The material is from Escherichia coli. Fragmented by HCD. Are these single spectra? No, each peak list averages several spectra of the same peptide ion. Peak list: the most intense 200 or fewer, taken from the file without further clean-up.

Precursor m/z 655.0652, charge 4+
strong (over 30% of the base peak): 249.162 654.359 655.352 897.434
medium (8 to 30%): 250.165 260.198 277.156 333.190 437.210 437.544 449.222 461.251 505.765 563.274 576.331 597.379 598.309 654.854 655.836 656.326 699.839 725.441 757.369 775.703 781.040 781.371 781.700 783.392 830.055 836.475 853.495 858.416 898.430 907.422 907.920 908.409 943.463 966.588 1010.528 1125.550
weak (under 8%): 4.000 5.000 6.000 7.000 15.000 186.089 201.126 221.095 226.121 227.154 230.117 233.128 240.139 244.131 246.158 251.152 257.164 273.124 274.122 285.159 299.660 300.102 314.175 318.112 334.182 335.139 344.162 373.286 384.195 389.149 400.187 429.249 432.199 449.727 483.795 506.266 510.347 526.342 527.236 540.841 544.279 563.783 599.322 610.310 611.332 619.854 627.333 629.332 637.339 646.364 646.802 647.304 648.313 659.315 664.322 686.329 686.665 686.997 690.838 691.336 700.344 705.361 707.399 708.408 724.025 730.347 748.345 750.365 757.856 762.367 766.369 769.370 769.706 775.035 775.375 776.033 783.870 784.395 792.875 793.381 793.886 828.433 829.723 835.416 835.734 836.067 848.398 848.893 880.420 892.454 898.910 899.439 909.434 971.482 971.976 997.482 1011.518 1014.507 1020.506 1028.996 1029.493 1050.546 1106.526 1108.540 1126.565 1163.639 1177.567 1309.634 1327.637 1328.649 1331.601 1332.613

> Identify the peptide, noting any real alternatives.
  LYGNLDKTQAD(ox)AWDINQGHQSAR (near certain, 99%)

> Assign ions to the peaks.
186.089 internal QG
221.095 internal YG
230.117 internal TQ
244.131 internal DK
246.158 y2
249.162 a2
250.165 a2 iso1
277.156 b2
285.159 internal GNL
299.660 y5++
333.190 y3
334.182 b3
335.139 internal YGN
389.149 internal D(ox)AW
400.187 internal GNLD
429.249 internal KTQA
449.222 y8++
449.727 y8++ iso1
461.251 y4
505.765 y9++
506.266 y9++ iso1
544.279 b5-NH3
563.274 y10++
563.783 y10++ iso1
598.309 y5
599.322 y5 iso1
637.339 y6-H2O
659.315 b6-NH3
686.329 y18+++
686.665 y18+++ iso1
686.997 y18+++ iso2
724.025 y19+++
748.345 y13-H2O++
757.369 y13++
762.367 b20+++
766.369 y7-NH3
781.040 y21+++
781.371 y21+++ iso1
781.700 y21+++ iso2
783.392 y7
783.870 y14-H2O++
784.395 y7 iso1
792.875 y14++
793.381 y14++ iso1
793.886 y14++ iso2
835.416 y22+++
848.398 y15-NH3++
848.893 y15-NH3++ iso1
880.420 y8-NH3
897.434 y8
898.430 y8 iso1
898.910 y16-NH3++
899.439 y8 iso2
907.422 y16++
907.920 y16++ iso1
908.409 y16++ iso2
909.434 b16-NH3++
971.482 y17++
971.976 y17++ iso1
1010.528 y9
1011.518 y9 iso1
1028.996 y18++
1029.493 y18++ iso1
1108.540 y10-NH3
1125.550 y10
1126.565 y10 iso1
1177.567 b21-H2O++

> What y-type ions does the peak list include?
y2, y3, y4, y5, y7, y8, y9, y10, y13, y14, y16, y17, y18, y19, y21 and y22.

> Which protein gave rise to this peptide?
Ferrienterobactin receptor (fepA, P05825), residues 213 to 235.